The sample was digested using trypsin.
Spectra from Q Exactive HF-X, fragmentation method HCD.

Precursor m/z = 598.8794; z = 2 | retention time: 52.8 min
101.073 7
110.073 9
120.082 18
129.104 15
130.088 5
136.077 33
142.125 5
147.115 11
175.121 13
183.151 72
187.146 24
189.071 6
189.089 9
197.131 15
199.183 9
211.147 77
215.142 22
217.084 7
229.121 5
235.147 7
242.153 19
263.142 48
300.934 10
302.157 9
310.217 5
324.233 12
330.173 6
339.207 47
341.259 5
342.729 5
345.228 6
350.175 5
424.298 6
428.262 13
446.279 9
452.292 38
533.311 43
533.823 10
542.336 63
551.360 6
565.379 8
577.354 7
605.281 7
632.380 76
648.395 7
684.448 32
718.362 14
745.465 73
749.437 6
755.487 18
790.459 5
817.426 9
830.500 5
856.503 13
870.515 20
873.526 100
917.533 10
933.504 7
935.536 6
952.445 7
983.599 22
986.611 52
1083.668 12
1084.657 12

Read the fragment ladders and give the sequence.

Precursor at m/z 598.8794 and 2+, hence neutral mass 1195.744 Da.

We read the y series from the C-terminus, starting from water plus a proton (19.018):
y1 175.121: +156.103 = R
y3 345.228: +170.107 = a gap that may be A + V, or G + L/I (this step gives no order)
y4 446.279: +101.051 = T
y5 533.311: +87.032 = S
y6 632.380: +99.069 = V
y7 745.465: +113.085 = L/I
y8 873.526: +128.061 = Q
y9 986.611: +113.085 = L/I
y10 1083.668: +97.057 = P
From the final y ion to the full peptide (MH+): 113.08 = L/I

b series (read from the N-terminus; start 1.007, a proton):
b2 211.147: +210.140 = a gap that may be L/I + P (this step gives no order)
b3 324.233: +113.086 = L/I
b4 452.292: +128.059 = Q
b5 565.379: +113.087 = L/I

Reading, N- to C-terminus: LPLQLVST<gap 170.107>R (unresolved stretches are given as masses). L = Leu or Ile.

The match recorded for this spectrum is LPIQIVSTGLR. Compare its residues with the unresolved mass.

170.107: GL, 170.106 by calculation
The peptide's calculated mass is 1195.729 Da.

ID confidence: 99%
Fragment annotation: [(175.121, "y1"), (345.228, "y3"), (446.279, "y4"), (533.311, "y5"), (632.380, "y6"), (745.465, "y7"), (873.526, "y8"), (986.611, "y9"), (1083.668, "y10"), (542.336, "y10²⁺"), (211.147, "b2"), (324.233, "b3"), (452.292, "b4"), (565.379, "b5"), (428.262, "y4-H2O"), (856.503, "y8-NH3"), (533.823, "y10-NH3²⁺"), (183.151, "a2"), (424.298, "a4"), (189.089, "internal ST"), (242.153, "internal IQ"), (339.207, "internal PIQ"), (551.360, "internal PIQIV"), (101.073, "imm. Q")]
Likely also present: ITLDAPVVLTR (2+), giving b2 215.142, y6 684.448, y7 755.487, y8 870.515, y9 983.599